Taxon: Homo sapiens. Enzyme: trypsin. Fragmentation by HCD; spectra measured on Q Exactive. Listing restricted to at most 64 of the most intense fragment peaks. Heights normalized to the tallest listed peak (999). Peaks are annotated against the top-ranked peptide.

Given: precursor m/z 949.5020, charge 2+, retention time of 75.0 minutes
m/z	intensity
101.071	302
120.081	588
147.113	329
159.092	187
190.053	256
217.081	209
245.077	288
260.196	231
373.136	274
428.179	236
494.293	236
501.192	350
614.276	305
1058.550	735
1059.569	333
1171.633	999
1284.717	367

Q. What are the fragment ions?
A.
147.113	y1 +K
260.196	y2 +L
494.293	y4 +SF
1058.550	y9
1171.633	y10 +L
1284.717	y11 +L
245.077	b2 +DE
373.136	b3 +Q
501.192	b5 +GA
614.276	b6 +L
217.081	a2
101.071	Q immonium
120.081	F immonium

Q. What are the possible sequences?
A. DEQGALLLGHELQSFLK (very strong, 99%)